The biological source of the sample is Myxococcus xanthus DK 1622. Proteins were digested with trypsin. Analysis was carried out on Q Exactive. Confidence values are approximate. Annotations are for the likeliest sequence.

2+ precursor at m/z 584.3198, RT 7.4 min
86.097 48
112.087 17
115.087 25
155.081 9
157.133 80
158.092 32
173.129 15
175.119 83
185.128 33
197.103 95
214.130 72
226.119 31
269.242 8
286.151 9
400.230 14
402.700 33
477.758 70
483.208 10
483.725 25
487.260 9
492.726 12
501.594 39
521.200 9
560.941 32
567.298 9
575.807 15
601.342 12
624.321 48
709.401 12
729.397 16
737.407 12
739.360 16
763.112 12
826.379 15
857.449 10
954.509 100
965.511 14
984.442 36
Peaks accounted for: y1 +R 175.119 | y6 601.342 | y7 +Q 729.397 | y8 +Q 857.449 | y9 +P 954.509 | y9 2+ 477.758 | b2 +GR 214.130 | b5 +PQQ 567.298 | b6 +G 624.321 | b7 +L 737.407 | y1-NH3 158.092 | y3-NH3 286.151 | b2-NH3 197.103 | prec-NH3 2+ 575.807 | int. PQ 226.119 | imm. L/I 86.097 | imm. R-NH3 112.087
First choice: GRPQQGLQGAR
Match probability: 99%
PTMs: none
Molecular formula: C47H82N20O15
Calculated monoisotopic mass: 1166.6269 Da
Mass error: -1.5 ppm
Intensity explained: 60%
Bond coverage: 7 of 10
From protein: Response regulator (MXAN_0460, Q1DF43)
Taxon: Myxococcus xanthus
Order not fixed by the main ion series: G1-R2, Q8-A10